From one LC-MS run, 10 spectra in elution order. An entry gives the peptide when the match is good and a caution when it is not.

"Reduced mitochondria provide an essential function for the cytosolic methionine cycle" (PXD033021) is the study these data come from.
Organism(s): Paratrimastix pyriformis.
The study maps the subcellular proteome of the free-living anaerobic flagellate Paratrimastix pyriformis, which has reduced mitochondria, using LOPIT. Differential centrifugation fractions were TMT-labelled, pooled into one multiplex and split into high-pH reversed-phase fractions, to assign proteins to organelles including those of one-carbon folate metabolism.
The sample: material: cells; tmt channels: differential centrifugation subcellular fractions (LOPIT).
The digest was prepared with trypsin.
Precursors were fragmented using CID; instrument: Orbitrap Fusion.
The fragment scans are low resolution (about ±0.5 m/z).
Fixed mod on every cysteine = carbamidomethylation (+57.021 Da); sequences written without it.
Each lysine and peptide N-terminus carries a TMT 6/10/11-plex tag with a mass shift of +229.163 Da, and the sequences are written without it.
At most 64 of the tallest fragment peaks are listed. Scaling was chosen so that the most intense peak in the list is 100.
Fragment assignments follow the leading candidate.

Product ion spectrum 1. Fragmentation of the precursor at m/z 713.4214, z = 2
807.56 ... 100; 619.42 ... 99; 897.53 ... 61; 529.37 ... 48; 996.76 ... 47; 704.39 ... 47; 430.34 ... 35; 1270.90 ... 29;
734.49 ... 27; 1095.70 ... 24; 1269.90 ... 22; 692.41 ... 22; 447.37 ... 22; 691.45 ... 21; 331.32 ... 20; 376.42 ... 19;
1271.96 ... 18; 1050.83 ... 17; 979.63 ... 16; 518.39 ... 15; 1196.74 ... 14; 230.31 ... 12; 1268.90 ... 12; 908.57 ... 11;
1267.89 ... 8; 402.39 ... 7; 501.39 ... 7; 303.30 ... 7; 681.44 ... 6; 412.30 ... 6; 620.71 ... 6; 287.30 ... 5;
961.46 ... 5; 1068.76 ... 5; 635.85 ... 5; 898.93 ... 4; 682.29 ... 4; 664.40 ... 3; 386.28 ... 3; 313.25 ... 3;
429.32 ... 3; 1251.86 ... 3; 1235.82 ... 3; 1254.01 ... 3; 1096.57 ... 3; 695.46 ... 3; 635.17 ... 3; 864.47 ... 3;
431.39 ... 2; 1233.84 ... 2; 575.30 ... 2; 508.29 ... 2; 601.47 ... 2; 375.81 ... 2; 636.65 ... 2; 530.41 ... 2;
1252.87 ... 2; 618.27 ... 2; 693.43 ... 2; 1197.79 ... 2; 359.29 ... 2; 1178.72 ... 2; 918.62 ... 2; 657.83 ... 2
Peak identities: {"y_1": 376.42, "y_2": 447.37, "y_3": 518.39, "y_4": 619.42, "y_5": 734.49, "y_6": 897.53, "y_7": 996.76, "y_8": 1095.70, "b_1": 331.32, "b_2": 430.34, "b_3": 529.37, "b_4": 692.41, "b_5": 807.56, "b_6": 908.57, "b_7": 979.63, "y_1-NH3": 359.29, "y_2-H2O": 429.32, "y_4-H2O": 601.47, "b_2-H2O": 412.30, "a_1": 303.30, "a_2": 402.39, "precursor-H2O++": 704.39, "b_2 13C": 431.39, "b_3 13C": 530.41, "b_4 13C": 693.43, "y_8 13C": 1096.57}
Likeliest peptide: TVVYDTAAK
Conf.: almost certain
Modified residues: only the fixed ones
Cleavages seen: 8 of 8
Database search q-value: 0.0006
Precursor neutral mass: 1424.828 Da
Residues whose order the peaks leave open: none

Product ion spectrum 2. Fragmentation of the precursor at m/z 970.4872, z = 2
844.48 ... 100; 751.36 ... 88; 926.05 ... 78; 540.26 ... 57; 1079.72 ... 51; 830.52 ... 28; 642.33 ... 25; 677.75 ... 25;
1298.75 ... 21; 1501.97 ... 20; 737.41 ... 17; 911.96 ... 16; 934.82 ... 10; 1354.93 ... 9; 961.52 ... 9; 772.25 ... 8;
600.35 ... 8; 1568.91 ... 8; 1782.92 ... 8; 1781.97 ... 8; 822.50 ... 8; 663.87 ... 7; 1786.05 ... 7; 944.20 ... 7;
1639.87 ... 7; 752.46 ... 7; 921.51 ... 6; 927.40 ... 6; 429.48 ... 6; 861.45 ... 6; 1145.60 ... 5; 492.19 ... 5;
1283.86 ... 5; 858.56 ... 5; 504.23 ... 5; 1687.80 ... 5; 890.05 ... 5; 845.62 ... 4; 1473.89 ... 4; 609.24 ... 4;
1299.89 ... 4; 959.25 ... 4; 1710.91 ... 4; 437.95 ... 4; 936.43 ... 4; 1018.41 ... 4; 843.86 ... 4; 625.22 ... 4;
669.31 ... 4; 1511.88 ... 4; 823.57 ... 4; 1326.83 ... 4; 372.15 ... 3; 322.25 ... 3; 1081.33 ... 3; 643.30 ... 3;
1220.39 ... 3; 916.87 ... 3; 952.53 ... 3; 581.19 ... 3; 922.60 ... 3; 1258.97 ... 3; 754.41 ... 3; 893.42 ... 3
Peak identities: {"y_7": 861.45, "y_12": 1298.75, "y_14": 1511.88, "y_15": 1568.91, "y_16": 1639.87, "b_3": 429.48, "b_10": 1079.72, "b_10++": 540.26, "b_12": 1283.86, "b_13": 1354.93, "b_14": 1501.97, "b_14++": 751.36, "b_16++": 926.05, "a_13": 1326.83, "a_14": 1473.89, "b_15++ or y_7-NH3": 844.48, "precursor-H2O++": 961.52, "y_12 13C": 1299.89}
Likeliest peptide: AAGGRPPGADGFAFWYA
Conf.: almost certain
Modified residues: only the fixed ones
Cleavages seen: 9 of 16
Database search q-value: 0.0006
Precursor neutral mass: 1938.960 Da
Residues whose order the peaks leave open: G4-R5, P6-D10, G11-F12, W15-Y16

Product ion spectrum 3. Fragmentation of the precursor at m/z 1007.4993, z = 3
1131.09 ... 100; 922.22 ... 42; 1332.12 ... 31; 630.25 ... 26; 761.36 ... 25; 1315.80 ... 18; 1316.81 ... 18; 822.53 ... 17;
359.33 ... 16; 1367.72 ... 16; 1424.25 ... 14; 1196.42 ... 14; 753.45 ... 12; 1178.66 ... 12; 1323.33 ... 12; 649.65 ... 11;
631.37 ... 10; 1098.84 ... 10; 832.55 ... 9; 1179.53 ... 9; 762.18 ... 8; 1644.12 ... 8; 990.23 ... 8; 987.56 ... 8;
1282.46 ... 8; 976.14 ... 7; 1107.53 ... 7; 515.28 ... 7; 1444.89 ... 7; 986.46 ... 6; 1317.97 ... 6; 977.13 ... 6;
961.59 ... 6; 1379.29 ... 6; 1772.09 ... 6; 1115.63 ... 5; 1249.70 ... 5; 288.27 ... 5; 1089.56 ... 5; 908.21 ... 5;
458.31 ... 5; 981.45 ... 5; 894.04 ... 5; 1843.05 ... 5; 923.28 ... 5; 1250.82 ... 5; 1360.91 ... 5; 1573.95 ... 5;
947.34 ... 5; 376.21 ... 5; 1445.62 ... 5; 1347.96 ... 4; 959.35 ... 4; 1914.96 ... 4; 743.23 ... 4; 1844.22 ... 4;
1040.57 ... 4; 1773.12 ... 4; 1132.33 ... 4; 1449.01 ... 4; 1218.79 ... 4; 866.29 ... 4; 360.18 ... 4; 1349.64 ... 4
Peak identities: {"y_2": 288.27, "y_3": 359.33, "y_4": 458.31, "y_5": 515.28, "y_6": 630.25, "y_7": 761.36, "y_8": 832.55, "y_10": 1107.53, "y_11": 1178.66, "y_12": 1249.70, "b_5": 753.45, "b_7": 987.56, "b_8": 1115.63, "b_10": 1315.80, "b_11": 1444.89, "b_14": 1772.09, "b_15": 1843.05, "b_15++": 922.22, "b_20++": 1196.42, "b_23++": 1332.12, "y_10-H2O": 1089.56, "y_17-H2O++": 894.04, "b_6-H2O or b_13++": 822.53, "y_3 13C": 360.18, "y_6 13C": 631.37, "y_7 13C": 762.18, "y_11 13C": 1179.53, "y_12 13C": 1250.82, "b_10 13C": 1316.81, "b_14 13C": 1773.12, "b_15 13C": 1844.22}
Likeliest peptide: GFGYVSFQTVEQAQAAM(ox)QAMN(deam)GVAIR
Conf.: highly likely
Other candidates: GFGYVSFQTVEQAQAAMQAM(ox)N(deam)GVAIR - less likely
Modified residues: oxidation on M17 and deamidation on N21
Cleavages seen: 15 of 25
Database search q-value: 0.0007
Precursor neutral mass: 3019.476 Da
Residues whose order the peaks leave open: G1-V5, S6-F7, T9-V10, Q12-Q14, M17-Q18, I25-R26

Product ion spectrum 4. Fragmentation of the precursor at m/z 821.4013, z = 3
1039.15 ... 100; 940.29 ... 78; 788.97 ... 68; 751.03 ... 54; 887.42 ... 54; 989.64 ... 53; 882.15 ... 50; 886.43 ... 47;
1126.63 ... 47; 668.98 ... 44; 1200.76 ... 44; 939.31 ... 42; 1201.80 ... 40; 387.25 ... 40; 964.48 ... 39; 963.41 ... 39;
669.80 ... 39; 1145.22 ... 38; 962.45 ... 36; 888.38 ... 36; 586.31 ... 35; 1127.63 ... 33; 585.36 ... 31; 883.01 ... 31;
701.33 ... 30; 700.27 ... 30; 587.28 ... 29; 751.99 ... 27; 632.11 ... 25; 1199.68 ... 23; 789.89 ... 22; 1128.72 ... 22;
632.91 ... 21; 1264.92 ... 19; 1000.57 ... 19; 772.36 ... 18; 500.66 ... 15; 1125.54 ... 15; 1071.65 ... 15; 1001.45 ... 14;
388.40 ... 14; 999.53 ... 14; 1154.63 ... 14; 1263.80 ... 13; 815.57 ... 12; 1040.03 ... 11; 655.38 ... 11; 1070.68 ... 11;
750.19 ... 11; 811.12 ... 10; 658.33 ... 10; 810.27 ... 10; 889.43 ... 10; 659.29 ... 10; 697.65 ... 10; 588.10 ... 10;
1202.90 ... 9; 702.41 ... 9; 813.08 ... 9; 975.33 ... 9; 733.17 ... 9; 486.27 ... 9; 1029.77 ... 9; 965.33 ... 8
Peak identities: {"y_3": 387.25, "y_4": 486.27, "y_5": 585.36, "y_6": 700.27, "y_8": 962.45, "y_9": 1125.54, "y_10++": 632.11, "b_4": 658.33, "b_6": 886.43, "b_7": 999.53, "b_8": 1070.68, "b_9": 1199.68, "b_10++": 668.98, "b_14++": 939.31, "y_3 13C": 388.40}
Likeliest peptide: QNDAIDIAEHYFDDVVPDR at M+1
Conf.: highly likely
Modified residues: only the fixed ones
Cleavages seen: 11 of 18
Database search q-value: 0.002
Precursor neutral mass: 2461.182 Da (M+1 peak)
Residues whose order the peaks leave open: Q1-A4, I5-D6, F12-D13, P17-R19

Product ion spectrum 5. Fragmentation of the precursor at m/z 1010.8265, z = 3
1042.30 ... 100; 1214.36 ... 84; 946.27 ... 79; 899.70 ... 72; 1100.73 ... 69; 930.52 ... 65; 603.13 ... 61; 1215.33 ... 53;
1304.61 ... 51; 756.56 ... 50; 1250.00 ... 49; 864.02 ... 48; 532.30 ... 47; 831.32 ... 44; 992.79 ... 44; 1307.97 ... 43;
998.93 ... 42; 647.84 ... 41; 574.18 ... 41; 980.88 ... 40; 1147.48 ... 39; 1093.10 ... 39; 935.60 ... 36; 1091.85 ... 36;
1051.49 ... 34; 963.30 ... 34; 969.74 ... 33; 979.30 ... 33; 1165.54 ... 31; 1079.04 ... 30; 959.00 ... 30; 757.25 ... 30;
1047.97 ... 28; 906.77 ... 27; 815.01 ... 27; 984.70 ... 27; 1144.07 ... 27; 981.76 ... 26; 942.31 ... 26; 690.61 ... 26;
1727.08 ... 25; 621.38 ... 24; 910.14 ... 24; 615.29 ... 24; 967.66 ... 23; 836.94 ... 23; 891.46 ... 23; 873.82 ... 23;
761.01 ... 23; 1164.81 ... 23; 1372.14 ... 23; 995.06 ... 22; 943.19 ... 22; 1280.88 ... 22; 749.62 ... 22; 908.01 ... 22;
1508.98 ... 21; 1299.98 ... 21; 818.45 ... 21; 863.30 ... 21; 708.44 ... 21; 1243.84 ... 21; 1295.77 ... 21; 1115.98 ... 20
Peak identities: {"y_4": 532.30, "y_5": 603.13, "y_7": 831.32, "y_8": 930.52, "y_11": 1304.61, "b_8": 1165.54, "b_13++": 863.30, "b_18++": 1164.81, "b_19++": 1214.36, "b_20++": 1250.00}
Likeliest peptide: VCTLNYGQEFGNLCTIVEVADQNR at M+1
Conf.: about even
Other candidates: VCTLNYGQEFGN(deam)LCTIVEVADQNR - less likely; VCTLN(deam)YGQEFGNLCTIVEVADQNR - less likely
Precursor neutral mass: 3029.458 Da (M+1 peak)

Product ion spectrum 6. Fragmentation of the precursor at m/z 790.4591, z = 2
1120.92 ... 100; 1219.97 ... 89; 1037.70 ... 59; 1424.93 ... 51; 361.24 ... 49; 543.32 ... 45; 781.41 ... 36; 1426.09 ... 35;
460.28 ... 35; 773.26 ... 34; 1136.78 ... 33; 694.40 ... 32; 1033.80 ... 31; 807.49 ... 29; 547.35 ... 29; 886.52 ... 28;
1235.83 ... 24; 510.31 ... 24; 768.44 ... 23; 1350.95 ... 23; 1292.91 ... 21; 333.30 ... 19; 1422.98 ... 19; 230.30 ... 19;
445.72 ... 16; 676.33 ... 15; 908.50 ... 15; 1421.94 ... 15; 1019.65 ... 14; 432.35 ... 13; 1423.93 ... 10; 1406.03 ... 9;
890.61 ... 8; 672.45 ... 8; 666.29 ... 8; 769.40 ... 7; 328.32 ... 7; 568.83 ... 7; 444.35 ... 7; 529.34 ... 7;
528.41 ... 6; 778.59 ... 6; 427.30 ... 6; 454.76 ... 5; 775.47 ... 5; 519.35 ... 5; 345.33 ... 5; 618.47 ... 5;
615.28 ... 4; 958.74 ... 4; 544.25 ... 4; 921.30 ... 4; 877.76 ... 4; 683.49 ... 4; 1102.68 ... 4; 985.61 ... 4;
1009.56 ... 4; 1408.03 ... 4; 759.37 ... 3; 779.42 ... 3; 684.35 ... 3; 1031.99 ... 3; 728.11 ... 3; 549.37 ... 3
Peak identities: {"y_3": 345.33, "y_4": 444.35, "y_5": 543.32, "y_6": 672.45, "y_7": 773.26, "y_8": 886.52, "y_9": 1033.80, "y_10": 1120.92, "y_11": 1219.97, "b_1": 361.24, "b_2": 460.28, "b_3": 547.35, "b_4": 694.40, "b_5": 807.49, "b_6": 908.50, "b_7": 1037.70, "b_8": 1136.78, "b_9": 1235.83, "b_10": 1292.91, "b_11": 1406.03, "y_4-NH3": 427.30, "y_10-H2O": 1102.68, "b_3-H2O": 529.34, "b_4-H2O": 676.33, "b_6-H2O": 890.61, "b_7-H2O": 1019.65, "a_1": 333.30, "a_2": 432.35, "a_3": 519.35, "a_4": 666.29, "a_7": 1009.56, "precursor-H2O++": 781.41, "y_5 13C": 544.25}
Likeliest peptide: MVSFLTEVVGIR
Conf.: almost certain
Modified residues: only the fixed ones
Cleavages seen: 11 of 11
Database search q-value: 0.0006
Precursor neutral mass: 1578.904 Da
Residues whose order the peaks leave open: none

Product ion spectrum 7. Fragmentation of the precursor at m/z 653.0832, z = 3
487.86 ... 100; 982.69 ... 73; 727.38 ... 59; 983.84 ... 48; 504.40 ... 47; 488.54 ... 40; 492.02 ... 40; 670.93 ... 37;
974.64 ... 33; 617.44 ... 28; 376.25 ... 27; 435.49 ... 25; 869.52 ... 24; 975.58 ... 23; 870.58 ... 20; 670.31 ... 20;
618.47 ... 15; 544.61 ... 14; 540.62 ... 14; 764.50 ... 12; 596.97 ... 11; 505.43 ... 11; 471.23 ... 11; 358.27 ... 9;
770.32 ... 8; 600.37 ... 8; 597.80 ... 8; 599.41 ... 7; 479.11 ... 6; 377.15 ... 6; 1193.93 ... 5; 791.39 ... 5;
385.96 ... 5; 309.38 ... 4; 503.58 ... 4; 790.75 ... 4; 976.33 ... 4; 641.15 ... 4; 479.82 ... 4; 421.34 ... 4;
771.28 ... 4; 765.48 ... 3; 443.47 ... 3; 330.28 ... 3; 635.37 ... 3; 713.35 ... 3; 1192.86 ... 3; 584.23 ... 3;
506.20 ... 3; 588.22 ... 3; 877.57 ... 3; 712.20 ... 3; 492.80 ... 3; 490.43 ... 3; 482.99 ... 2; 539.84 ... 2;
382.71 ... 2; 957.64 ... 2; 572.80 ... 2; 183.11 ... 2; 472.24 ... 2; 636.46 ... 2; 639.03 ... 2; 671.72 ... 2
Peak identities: {"y_1": 376.25, "y_2": 504.40, "y_3": 617.44, "y_3++": 309.38, "y_4": 764.50, "y_4++": 382.71, "y_5": 877.57, "y_6": 974.64, "y_6++": 487.86, "y_7++": 544.61, "b_1": 358.27, "b_2": 471.23, "b_4": 713.35, "b_6": 869.52, "b_6++": 435.49, "b_7": 982.69, "b_7++": 492.02, "b_8++": 540.62, "b_9": 1192.86, "b_9++": 596.97, "b_10++": 670.31, "b_11++": 727.38, "y_3-H2O": 599.41, "y_3-NH3": 600.37, "y_6-NH3": 957.64, "a_1": 330.28, "y_1 13C": 377.15, "b_2 13C": 472.24, "y_2 13C": 505.43, "y_3 13C": 618.47, "y_4 13C": 765.48, "y_6 13C": 975.58, "b_7 13C": 983.84}
Likeliest peptide: QLLEGVIPLFIQK at M+1
Conf.: almost certain
Modified residues: only the fixed ones
Cleavages seen: 10 of 12
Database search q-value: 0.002
Precursor neutral mass: 1956.228 Da (M+1 peak)
Residues whose order the peaks leave open: L3-E4, G5-V6

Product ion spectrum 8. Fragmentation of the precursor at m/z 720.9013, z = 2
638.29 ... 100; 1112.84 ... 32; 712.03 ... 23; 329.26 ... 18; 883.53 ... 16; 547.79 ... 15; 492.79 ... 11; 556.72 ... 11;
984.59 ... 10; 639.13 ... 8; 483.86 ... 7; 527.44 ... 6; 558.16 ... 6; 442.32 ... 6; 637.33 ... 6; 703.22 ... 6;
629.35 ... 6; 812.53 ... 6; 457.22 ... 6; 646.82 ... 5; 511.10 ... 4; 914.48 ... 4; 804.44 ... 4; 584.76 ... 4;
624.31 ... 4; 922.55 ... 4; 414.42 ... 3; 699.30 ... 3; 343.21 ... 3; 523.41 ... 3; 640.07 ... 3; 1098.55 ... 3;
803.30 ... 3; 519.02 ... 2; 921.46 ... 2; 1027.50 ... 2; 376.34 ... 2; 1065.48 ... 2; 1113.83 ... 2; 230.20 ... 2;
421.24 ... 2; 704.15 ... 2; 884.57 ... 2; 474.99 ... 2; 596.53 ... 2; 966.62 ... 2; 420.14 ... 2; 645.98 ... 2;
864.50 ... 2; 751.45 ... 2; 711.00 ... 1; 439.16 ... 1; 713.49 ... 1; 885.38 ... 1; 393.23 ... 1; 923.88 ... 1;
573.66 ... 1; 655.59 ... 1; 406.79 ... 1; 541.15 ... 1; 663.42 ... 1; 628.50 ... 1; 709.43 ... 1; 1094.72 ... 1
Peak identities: {"y_2": 329.26, "y_3": 457.22, "y_4": 558.16, "y_5": 629.35, "y_8": 914.48, "y_9": 1027.50, "y_10": 1098.55, "b_1": 343.21, "b_2": 414.42, "b_3": 527.44, "b_5": 699.30, "b_6": 812.53, "b_7": 883.53, "b_8": 984.59, "b_9": 1112.84, "precursor-H2O++": 712.03, "b_7 13C": 884.57, "b_9 13C": 1113.83}
Likeliest peptide: LAIGDLATQYF
Conf.: almost certain
Modified residues: only the fixed ones
Cleavages seen: 8 of 10
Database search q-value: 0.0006
Precursor neutral mass: 1439.788 Da
Residues whose order the peaks leave open: G4-D5, Y10-F11

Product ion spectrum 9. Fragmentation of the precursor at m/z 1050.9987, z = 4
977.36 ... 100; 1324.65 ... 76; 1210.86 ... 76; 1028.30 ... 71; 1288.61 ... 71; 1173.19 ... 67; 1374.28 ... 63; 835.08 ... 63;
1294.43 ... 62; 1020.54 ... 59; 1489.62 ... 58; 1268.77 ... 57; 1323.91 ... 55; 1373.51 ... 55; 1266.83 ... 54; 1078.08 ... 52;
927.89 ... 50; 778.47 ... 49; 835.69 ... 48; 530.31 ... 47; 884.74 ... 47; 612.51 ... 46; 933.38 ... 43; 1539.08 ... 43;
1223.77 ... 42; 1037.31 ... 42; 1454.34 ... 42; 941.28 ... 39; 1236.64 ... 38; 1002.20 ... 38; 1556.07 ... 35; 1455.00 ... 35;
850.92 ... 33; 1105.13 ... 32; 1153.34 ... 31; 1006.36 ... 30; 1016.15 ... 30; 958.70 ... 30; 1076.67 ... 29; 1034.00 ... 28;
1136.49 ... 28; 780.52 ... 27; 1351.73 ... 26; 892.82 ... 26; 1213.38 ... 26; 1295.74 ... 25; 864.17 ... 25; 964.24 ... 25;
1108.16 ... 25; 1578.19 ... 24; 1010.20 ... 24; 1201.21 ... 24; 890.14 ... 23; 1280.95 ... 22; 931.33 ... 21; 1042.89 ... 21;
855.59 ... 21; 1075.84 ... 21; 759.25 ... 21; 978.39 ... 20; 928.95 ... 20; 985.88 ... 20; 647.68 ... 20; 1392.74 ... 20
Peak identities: {"y_8": 759.25, "y_10": 931.33, "y_16++": 835.08, "y_20++": 1034.00, "y_26++": 1373.51, "y_28++": 1489.62, "b_8": 1076.67, "b_9": 1223.77, "b_10": 1294.43, "b_19++": 1153.34, "b_21++": 1266.83, "b_26++": 1578.19, "b_20-H2O++": 1201.21}
Likeliest peptide: M(ox)ATSDPDIFACGDCAEFDGLLLPLWNNATAQGTVAGR at M+1
Conf.: highly likely
Modified residues: oxidation on M1
Cleavages seen: 10 of 36
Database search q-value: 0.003
Precursor neutral mass: 4199.966 Da (M+1 peak)
Residues whose order the peaks leave open: M1-I8, G12-F17, D18-G19, L22-N26, A28-T29, A30-R37

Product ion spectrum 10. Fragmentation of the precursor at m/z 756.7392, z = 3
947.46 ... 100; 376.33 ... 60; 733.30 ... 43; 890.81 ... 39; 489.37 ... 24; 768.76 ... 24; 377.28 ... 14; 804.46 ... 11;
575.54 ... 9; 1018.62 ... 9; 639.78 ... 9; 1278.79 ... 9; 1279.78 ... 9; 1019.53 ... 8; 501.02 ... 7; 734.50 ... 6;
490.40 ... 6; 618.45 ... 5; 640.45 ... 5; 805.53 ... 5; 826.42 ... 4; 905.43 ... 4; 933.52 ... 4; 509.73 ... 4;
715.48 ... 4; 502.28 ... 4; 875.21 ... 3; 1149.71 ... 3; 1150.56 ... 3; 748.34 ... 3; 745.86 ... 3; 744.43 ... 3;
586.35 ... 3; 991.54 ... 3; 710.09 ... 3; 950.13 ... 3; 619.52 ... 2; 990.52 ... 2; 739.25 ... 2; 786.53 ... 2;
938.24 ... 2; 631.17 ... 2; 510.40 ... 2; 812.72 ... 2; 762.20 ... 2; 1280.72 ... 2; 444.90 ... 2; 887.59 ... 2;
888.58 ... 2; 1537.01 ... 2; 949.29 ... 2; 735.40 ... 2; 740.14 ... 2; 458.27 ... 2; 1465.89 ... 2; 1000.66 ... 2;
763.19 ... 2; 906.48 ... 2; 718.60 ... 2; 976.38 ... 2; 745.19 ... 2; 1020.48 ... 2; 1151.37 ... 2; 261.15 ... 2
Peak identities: {"y_1": 376.33, "y_2": 489.37, "y_3": 618.45, "y_6": 990.52, "b_2": 458.27, "b_4": 586.35, "b_7": 905.43, "b_8": 1018.62, "b_8++": 509.73, "b_9": 1149.71, "b_9++": 575.54, "b_10": 1278.79, "b_10++": 639.78, "b_14++": 890.81, "b_15++": 947.46, "b_7-H2O": 887.59, "y_11++ or b_12++": 768.76, "y_5 or b_6": 804.46, "y_1 13C": 377.28, "y_2 13C": 490.40, "y_3 13C": 619.52, "b_7 13C": 906.48, "b_10 13C": 1279.78}
Likeliest peptide: VEGAFATIMEWAN(deam)EIK
Conf.: highly likely
Modified residues: deamidation on N13
Cleavages seen: 9 of 15
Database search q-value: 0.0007
Precursor neutral mass: 2267.196 Da
Residues whose order the peaks leave open: V1-E2, G3-A4, F5-T7, W11-N13